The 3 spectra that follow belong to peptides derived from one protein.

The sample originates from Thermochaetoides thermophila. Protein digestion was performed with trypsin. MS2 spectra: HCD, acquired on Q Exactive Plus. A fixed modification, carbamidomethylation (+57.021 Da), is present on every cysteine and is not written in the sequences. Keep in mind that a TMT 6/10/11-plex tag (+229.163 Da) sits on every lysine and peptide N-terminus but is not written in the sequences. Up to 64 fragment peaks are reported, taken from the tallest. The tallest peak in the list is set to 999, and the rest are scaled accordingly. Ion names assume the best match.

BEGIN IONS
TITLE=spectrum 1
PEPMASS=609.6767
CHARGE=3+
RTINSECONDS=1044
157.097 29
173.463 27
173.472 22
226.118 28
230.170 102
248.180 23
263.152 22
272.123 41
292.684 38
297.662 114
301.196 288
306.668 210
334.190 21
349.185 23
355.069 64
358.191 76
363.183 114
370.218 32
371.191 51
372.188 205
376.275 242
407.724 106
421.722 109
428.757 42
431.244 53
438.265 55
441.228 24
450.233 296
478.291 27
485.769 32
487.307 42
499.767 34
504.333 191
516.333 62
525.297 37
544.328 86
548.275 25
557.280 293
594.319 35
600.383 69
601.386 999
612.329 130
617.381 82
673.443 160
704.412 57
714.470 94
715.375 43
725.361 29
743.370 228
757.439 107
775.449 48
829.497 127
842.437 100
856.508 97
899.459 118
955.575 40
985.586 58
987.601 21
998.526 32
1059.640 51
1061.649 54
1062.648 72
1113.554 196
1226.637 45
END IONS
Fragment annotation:
157.10 → VG internal
226.12 → PQ internal
230.17 → cleaved tag
263.15 → b3++
272.12 → GVD internal
292.68 → y3-NH3++
297.66 → b4-H2O++
301.20 → y3++
306.67 → b4++
363.18 → b5-H2O++
371.19 → VGVD internal
372.19 → b5++
376.28 → y1
421.72 → b6++
438.27 → b2
441.23 → b7-H2O++
450.23 → b7++
487.31 → y2-NH3
499.77 → b8++
504.33 → y2
525.30 → b3
548.28 → b9-H2O++
557.28 → b9++
594.32 → b4-H2O
601.39 → y3
612.33 → b4
714.47 → y4
715.38 → a5
725.36 → b5-H2O
743.37 → b5
829.50 → y5
842.44 → b6
899.46 → b7
985.59 → y7
998.53 → b8
1113.55 → b9
1226.64 → b10
Ranked matches:
1) AHSSMVGVDLPQK 99%

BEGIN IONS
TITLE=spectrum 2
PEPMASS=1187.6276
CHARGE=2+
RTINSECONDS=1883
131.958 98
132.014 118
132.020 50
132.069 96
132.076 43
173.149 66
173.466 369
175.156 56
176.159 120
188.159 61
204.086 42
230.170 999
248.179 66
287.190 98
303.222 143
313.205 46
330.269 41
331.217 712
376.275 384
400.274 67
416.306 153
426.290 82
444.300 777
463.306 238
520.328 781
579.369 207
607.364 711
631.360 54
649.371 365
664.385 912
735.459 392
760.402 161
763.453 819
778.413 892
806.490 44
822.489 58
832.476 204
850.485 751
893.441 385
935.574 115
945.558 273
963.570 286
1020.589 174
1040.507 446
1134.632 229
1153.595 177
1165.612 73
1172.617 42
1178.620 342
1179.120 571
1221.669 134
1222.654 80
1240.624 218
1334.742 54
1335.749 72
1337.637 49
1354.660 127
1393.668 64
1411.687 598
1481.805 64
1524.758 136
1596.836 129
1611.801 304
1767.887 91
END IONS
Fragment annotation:
230.17 → cleaved tag
303.22 → a1
331.22 → b1
376.28 → y1
416.31 → a2
426.29 → b2-H2O
444.30 → b2
463.31 → y2
520.33 → y3
579.37 → a3
607.36 → b3
631.36 → y4-H2O
649.37 → y4
664.39 → b4
735.46 → a5
760.40 → y5-H2O
763.45 → b5
778.41 → y5
822.49 → a6
832.48 → b6-H2O
850.49 → b6
893.44 → y6
935.57 → a7
945.56 → b7-H2O
963.57 → b7
1020.59 → b8
1040.51 → y7
1134.63 → b9
1153.60 → y8
1178.62 → precursor-H2O++
1179.12 → precursor-NH3++
1221.67 → b10
1240.62 → y9
1334.74 → b11
1335.75 → b11 M+1
1337.64 → y10-NH3
1354.66 → y10
1393.67 → y11-H2O
1411.69 → y11
1481.81 → b12
1524.76 → y12
1596.84 → b13
1611.80 → y13
1767.89 → y15
Ranked matches:
1) TLYGVSIGNSLFDEEGSK 99%

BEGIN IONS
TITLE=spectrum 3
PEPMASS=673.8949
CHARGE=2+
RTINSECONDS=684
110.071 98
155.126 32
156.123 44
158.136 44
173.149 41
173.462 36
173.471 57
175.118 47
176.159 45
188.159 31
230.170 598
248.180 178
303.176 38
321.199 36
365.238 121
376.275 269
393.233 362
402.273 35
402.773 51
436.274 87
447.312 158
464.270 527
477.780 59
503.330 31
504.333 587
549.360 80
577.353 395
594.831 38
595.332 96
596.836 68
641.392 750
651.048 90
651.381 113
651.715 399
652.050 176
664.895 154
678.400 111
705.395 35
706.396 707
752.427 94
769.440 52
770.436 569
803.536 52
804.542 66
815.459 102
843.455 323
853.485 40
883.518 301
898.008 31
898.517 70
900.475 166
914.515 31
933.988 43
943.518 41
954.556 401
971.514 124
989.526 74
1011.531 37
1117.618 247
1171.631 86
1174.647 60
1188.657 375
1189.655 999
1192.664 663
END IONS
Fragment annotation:
110.07 → imm H
230.17 → cleaved tag
321.20 → y4++
365.24 → a1
376.28 → y1
393.23 → b1
436.27 → a2
447.31 → y2
464.27 → b2
477.78 → y7++
504.33 → y3
549.36 → a3
577.35 → b3
641.39 → y4
664.90 → precursor-H2O++
678.40 → a4
706.40 → b4
752.43 → y5-H2O
770.44 → y5
815.46 → a5
843.46 → b5
883.52 → y6
900.48 → b6
943.52 → a7
954.56 → y7
971.51 → b7
Ranked matches:
1) YAIEHGAK 99%

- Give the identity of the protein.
  Phosphoglycerate kinase (CTHT_0037370, G0S7X8, Chaetomium thermophilum).

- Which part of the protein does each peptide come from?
  YAIEHGAK (50-57), AHSSMVGVDLPQK (172-184), TLYGVSIGNSLFDEEGSK (247-264).

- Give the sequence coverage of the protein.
  Coverage 9% (39/418 residues).